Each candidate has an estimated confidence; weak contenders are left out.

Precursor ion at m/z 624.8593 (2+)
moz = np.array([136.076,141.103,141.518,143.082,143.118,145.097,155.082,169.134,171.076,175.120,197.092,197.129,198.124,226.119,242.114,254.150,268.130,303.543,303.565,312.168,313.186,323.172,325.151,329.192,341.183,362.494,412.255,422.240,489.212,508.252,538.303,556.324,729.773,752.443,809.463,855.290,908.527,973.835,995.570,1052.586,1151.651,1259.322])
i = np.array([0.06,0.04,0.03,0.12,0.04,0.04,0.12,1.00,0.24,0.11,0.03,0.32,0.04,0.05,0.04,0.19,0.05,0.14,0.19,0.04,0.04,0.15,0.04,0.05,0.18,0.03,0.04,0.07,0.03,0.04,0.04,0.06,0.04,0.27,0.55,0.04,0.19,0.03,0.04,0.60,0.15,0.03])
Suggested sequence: PVGSVGPVGAVGPR (99%)
Modifications: none
Calculated mass: 1247.6986 Da
Precursor error: +4.3 ppm
Intensity explained: 74%
Protein: Collagen type I alpha 2 chain (COL1A2, F6RTI8)
Measured neutral mass: 1247.704 Da
Termini: one end was not made by the enzyme
Fragment ions: 175.120: y(1)+ +R, 329.192: y(3)+ +GP, 556.324: y(6)+ +GAV, 752.443: y(8)+ +PV, 809.463: y(9)+ +G, 908.527: y(10)+ +V, 995.570: y(11)+ +S, 1052.586: y(12)+ +G, 1151.651: y(13)+ +V, 197.129: b(2)+ +PV, 254.150: b(3)+ +G, 341.183: b(4)+ +S, 312.168: y(3)-NH3+, 323.172: b(4)-H2O+, 422.240: b(5)-H2O+, 169.134: a(2)+, 313.186: a(4)+, 155.082: int GP

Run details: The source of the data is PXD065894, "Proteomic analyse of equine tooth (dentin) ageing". The material is from Equus caballus. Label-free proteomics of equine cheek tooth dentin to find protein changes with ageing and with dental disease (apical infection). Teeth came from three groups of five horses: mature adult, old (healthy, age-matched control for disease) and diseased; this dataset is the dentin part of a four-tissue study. The sample: material: dentin. Proteins were digested with trypsin. Instrument | Q Exactive HF.